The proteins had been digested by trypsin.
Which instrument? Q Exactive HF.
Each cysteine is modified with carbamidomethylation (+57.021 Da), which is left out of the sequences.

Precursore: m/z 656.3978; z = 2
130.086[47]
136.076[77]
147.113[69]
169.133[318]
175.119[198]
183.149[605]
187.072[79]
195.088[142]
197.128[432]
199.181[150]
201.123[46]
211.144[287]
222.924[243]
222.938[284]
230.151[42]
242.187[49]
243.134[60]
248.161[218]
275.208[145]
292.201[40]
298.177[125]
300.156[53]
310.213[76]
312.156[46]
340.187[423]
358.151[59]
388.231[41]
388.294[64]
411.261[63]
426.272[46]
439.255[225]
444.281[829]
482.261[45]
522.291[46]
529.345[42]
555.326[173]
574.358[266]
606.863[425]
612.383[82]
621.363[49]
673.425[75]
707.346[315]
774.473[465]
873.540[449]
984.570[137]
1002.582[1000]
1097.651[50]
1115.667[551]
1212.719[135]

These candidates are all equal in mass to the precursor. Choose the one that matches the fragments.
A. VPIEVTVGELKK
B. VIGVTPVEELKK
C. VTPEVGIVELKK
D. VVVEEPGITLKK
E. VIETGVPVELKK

A, i.e. VPIEVTVGELKK.

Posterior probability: 99%
Assignments: 147.113 (y1 +K) | 275.208 (y2 +K) | 388.294 (y3 +L) | 574.358 (y5 +GE) | 673.425 (y6 +V) | 774.473 (y7 +T) | 873.540 (y8 +V) | 1002.582 (y9 +E) | 1115.667 (y10 +I) | 1212.719 (y11 +P) | 606.863 (y11²⁺) | 197.128 (b2 +VP) | 310.213 (b3 +I) | 439.255 (b4 +E) | 130.086 (y1-NH3) | 984.570 (y9-H2O) | 1097.651 (y10-H2O) | 292.201 (b3-H2O) | 621.363 (b6-H2O) | 169.133 (a2) | 411.261 (a4) | 183.149 (internal PI-CO) | 187.072 (internal GE) | 201.123 (internal VT) | 211.144 (internal PI) | 242.187 (internal LK) | 243.134 (internal IE) | 300.156 (internal GEL) | 340.187 (internal PIE)